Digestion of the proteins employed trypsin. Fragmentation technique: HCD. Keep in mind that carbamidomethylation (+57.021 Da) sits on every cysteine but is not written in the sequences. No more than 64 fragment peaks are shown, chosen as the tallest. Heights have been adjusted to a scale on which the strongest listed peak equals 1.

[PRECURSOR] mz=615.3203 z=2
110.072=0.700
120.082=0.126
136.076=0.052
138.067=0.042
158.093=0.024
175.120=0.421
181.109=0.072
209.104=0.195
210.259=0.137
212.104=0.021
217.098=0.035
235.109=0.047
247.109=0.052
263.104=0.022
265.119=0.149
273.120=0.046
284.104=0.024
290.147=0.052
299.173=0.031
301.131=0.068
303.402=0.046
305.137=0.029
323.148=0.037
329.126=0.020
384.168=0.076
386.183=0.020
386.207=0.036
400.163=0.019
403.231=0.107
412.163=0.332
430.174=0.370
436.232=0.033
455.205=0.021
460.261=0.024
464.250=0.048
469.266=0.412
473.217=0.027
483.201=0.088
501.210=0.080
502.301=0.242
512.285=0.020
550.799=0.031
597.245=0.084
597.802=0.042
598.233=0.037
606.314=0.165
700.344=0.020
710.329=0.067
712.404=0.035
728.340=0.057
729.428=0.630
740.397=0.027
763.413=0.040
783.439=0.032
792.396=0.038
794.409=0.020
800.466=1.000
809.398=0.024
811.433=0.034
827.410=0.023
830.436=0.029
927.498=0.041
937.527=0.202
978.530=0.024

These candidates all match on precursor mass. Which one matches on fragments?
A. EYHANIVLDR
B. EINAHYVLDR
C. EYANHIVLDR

A
Matched b and y ions by option: 13 for A, 7 for B and 9 for C.

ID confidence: firm
Fragment matches: 110.072 H immonium, 136.076 Y immonium, 158.093 y1-NH3, 175.120 y1, 181.109 int. HA-CO, 209.104 int. HA, 265.119 a2, 273.120 y2-NH3, 290.147 y2, 299.173 int. ANI, 301.131 int. YH, 323.148 int. HAN, 386.207 y3-NH3, 403.231 y3, 412.163 b3-H2O, 430.174 b3, 436.232 int. HANI, 460.261 y8-H2O 2+, 469.266 y8 2+, 473.217 a4, 483.201 b4-H2O, 501.210 b4, 502.301 y4, 550.799 y9 2+, 597.245 b5-H2O, 598.233 b5-NH3, 606.314 prec-H2O 2+, 700.344 a6, 710.329 b6-H2O, 712.404 y6-NH3, 728.340 b6, 729.428 y6, 783.439 y7-NH3, 800.466 y7, 809.398 b7-H2O, 827.410 b7, 937.527 y8